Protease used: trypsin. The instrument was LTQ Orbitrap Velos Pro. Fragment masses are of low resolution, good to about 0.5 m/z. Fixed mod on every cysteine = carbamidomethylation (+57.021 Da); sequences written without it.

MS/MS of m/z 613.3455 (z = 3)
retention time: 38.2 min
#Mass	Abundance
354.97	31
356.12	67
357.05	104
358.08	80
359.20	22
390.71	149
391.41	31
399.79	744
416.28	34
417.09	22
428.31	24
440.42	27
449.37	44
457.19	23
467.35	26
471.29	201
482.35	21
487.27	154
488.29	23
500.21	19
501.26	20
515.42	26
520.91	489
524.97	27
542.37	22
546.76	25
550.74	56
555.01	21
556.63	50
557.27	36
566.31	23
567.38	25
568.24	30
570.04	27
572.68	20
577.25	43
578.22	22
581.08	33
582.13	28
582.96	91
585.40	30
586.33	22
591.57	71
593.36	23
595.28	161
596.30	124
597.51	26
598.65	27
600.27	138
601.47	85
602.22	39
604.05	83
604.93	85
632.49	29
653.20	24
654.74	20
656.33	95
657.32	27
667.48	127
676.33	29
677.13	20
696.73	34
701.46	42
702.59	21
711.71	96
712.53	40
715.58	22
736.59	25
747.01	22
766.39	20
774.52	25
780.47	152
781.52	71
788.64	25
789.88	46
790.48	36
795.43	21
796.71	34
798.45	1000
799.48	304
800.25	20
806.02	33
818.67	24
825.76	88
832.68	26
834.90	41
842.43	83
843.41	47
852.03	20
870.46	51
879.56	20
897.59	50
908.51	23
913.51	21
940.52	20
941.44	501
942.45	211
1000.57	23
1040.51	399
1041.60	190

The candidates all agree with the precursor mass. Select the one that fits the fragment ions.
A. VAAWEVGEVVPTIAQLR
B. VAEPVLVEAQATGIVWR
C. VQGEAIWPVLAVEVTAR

The answer is A. b and y ions matched in the spectrum: 17 for A, 4 for B and 5 for C.

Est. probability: 99%
Peak annotations: y7+ at 798.45, y7++ at 399.79, b9+ at 941.44, b10++ at 520.91, b10+ at 1040.51, y7+ isotope at 799.48, b9+ isotope at 942.45, b9++ at 471.29, b10+ isotope at 1041.60, y4+ at 487.27, y7-H2O+ at 780.47, y5+ at 600.27, b13-H2O++ at 667.48, b14++ at 711.71, b6+ at 656.33, y11-H2O++ at 582.96, b8+ at 842.43, y8+ at 897.59, b8+ isotope at 843.41, y6+ at 701.46, b5+ at 557.27, y3+ at 416.28, b6+ isotope at 657.32, y4+ isotope at 488.29, y6+ isotope at 702.59